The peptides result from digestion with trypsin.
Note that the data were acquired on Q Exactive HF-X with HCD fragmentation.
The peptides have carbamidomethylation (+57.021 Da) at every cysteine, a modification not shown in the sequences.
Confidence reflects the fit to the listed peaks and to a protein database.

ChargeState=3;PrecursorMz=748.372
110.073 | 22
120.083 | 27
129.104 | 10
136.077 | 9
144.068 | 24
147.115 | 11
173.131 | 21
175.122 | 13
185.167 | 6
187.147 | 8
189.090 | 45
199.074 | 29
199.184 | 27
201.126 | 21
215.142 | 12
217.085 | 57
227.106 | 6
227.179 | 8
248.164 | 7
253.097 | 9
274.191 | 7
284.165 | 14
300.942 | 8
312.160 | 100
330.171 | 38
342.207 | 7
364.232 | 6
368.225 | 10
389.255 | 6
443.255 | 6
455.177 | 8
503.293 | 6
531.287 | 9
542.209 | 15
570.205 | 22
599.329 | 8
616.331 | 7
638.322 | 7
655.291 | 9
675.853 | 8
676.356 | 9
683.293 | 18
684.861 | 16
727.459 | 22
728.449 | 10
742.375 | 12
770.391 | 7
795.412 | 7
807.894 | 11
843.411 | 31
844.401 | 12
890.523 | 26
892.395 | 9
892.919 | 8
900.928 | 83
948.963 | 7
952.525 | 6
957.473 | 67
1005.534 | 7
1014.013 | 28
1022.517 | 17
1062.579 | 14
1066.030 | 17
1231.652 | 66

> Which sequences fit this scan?
  DTLLDAMDHPEDYPQLTIR	confident, 99%

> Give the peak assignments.
- y1, 175.12
- y3, 389.26
- y6, 727.46
- y6^2+, 364.23
- y7, 890.52
- y10, 1231.65
- y10^2+, 616.33
- y11^2+, 684.86
- y12^2+, 742.38
- y13^2+, 807.89
- y14^2+, 843.41
- y15^2+, 900.93
- y16^2+, 957.47
- y17^2+, 1014.01
- b2, 217.09
- b3, 330.17
- b4, 443.26
- y11-H2O^2+, 675.85
- y16-NH3^2+, 948.96
- b2-H2O, 199.07
- b3-H2O, 312.16
- a2, 189.09
- internal TL-CO, 187.15
- internal LL-CO, 199.18
- internal TL, 215.14
- internal PE, 227.11
- internal LL, 227.18
- internal DH, 253.10
- internal LLD, 342.21
- internal AMDH, 455.18
- immonium H, 110.07
- immonium Y, 136.08
- y11-H2O^2+ 13C, 676.36

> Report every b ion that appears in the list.
b2, b3 and b4.

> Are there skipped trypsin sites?
There are none.

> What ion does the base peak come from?
The ion at m/z 312.160 is b3-H2O, corresponding to the first 3 residues (DTL), charge 1+ after loss of water.

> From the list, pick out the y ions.
y1, y3, y6, y7, y10, y11, y12, y13, y14, y15, y16 and y17.